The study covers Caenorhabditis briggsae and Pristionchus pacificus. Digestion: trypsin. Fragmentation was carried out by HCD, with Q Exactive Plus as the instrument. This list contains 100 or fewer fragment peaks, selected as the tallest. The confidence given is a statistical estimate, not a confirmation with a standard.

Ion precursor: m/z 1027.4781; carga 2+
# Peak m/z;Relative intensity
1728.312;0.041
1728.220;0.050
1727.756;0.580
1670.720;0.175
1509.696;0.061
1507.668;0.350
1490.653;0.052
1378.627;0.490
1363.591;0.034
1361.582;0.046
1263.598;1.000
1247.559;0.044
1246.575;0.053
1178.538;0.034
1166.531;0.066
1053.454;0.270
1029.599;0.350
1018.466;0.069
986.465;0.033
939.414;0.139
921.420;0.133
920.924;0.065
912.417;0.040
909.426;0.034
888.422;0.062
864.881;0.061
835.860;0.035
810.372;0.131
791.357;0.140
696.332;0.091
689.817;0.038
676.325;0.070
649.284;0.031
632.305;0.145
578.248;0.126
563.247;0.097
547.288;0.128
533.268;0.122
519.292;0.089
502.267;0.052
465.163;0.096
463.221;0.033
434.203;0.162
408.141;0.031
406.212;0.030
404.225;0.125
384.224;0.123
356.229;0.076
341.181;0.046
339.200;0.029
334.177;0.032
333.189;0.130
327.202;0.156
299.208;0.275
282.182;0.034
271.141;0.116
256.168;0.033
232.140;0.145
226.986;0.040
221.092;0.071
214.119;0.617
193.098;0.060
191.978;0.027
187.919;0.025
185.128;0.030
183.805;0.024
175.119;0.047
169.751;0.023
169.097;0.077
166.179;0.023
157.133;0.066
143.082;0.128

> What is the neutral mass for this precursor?
It is 2052.942 Da, since (m/z − 1.00728) × 2 gives that value.

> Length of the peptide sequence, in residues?
Residues: 19.

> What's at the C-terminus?
The residue is arginine (R).

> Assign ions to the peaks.
175.12	y(1)
232.14	y(2)
333.19	y(3)
404.23	y(4)
533.27	y(5)
696.33	y(6)
810.37	y(7)
939.41	y(8)
1053.45	y(9)
1166.53	y(10)
1263.60	y(11)
632.31	y(11)++
1378.63	y(12)
689.82	y(12)++
1507.67	y(13)
1670.72	y(14)
835.86	y(14)++
1727.76	y(15)
920.92	y(16)++
143.08	b(2)
214.12	b(3)
327.20	b(4)
384.22	b(5)
547.29	b(6)
676.33	b(7)
791.36	b(8)
888.42	b(9)
921.42	y(8)-H2O
1246.58	y(11)-NH3
1361.58	y(12)-NH3
1490.65	y(13)-NH3
912.42	y(16)-NH3++
299.21	a(4)
356.23	a(5)
519.29	a(6)
1018.47	prec-H2O++
157.13	internal-AI-CO
185.13	internal-AI
193.10	internal-GY-CO
221.09	internal-GY
334.18	internal-IGY
408.14	internal-YED
463.22	internal-IGYE
465.16	internal-GYED

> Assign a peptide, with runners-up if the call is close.
#1 AAAIGYEDPINENYEATGR, 99%

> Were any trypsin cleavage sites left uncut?
The peptide contains none.